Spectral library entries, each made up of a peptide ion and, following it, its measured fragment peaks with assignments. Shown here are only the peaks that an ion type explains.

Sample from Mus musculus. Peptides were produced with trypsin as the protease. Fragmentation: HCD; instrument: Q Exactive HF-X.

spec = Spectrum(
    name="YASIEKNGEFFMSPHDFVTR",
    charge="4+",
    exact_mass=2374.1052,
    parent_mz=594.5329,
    peakList=[(207.113, 100, "a2"), (871.442, 71, "y7"), (958.473, 48, "y8"), (173.129, 46, "int SI-CO"), (436.225, 42, "y7 2+"), (235.107, 36, "b2"), (637.331, 34, "y5"), (387.698, 30, "y6 2+"), (522.305, 29, "y4"), (1089.516, 28, "y9"), (774.389, 22, "y6"), (906.435, 19, "y15 2+"), (201.124, 17, "int SI"), (175.119, 16, "y1"), (714.678, 15, "y18 3+ isotope"), (479.740, 15, "y8 2+"), (618.795, 13, "y10 2+"), (1236.581, 11, "y10"), (842.384, 11, "y14 2+"), (785.354, 11, "y13 2+"), (714.338, 10, "y18 3+"), (970.961, 10, "y16 2+"), (301.116, 9, "int NGE"), (545.262, 9, "y9 2+"), (322.141, 8, "b3"), (304.130, 6, "b3-H2O"), (1383.659, 6, "y11"), (172.072, 4, "int NG"), (1570.713, 2, "y13 isotope"), (1569.722, 1, "y13")]
)
Estimated confidence: confident, 99%

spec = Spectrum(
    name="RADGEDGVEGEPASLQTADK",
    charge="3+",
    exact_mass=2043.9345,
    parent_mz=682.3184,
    peakList=[(930.494, 100, "y9"), (701.284, 65, "b7"), (800.352, 59, "b8"), (465.748, 55, "y9 2+"), (1115.460, 46, "b11"), (762.398, 38, "y7"), (986.416, 31, "b10"), (929.392, 27, "b9"), (833.433, 27, "y8"), (169.097, 24, "int PA"), (187.071, 21, "int AD"), (141.103, 20, "int PA-CO"), (343.173, 12, "b3"), (1087.457, 12, "a11"), (562.281, 11, "y5"), (434.226, 10, "y4"), (201.124, 10, "int SL")]
)
Estimated confidence: confident, 99%